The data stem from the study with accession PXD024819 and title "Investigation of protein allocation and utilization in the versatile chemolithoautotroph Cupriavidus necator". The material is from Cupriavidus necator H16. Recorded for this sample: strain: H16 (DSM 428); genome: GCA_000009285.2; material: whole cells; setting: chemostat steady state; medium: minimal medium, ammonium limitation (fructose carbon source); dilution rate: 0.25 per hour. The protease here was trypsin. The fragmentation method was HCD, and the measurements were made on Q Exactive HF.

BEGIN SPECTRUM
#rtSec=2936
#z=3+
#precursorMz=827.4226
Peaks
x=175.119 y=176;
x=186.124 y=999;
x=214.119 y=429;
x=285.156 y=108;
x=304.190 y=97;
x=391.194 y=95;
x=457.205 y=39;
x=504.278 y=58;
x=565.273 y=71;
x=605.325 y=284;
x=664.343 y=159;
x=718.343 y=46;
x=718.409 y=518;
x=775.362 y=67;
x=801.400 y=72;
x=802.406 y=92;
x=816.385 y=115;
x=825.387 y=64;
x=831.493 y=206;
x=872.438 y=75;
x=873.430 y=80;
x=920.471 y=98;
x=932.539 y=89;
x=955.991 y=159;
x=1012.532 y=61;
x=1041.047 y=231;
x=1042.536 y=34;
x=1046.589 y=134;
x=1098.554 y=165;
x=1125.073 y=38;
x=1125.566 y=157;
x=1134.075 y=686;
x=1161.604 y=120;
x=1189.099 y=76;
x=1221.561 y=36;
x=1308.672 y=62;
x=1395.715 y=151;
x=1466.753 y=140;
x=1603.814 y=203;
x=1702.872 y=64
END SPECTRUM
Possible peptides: {"NVADGIAHVHASFN(+0.98)NTIITITDR": 0.95}
Modifications: deamidation on N14
Calculated monoisotopic mass: 2479.2456 Da
Bonds covered: 20 of 22
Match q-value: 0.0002
From protein: Small ribosomal subunit protein uS11 (rpsK, Q0K643)
Protein positions: 18-40
Observed mass: 2479.246 Da
Residues whose order the peaks leave open: N1-V2, T21-D22
Peaks accounted for: {"y1": 175.119, "a2": 186.124, "b2": 214.119, "b3": 285.156, "y3": 391.194, "b5": 457.205, "y4": 504.278, "y5": 605.325, "y6": 718.409, "y14++": 802.406, "b16-H2O++": 816.385, "b16++": 825.387, "y7": 831.493, "y16++": 920.471, "y8": 932.539, "y17++": 955.991, "y18++": 1012.532, "y19++": 1041.047, "y9": 1046.589, "y20++": 1098.554, "y21-H2O++": 1125.073, "y21-NH3++": 1125.566, "y21++": 1134.075, "y10": 1161.604, "y11": 1308.672, "y12": 1395.715, "y13": 1466.753, "y14": 1603.814, "y15": 1702.872}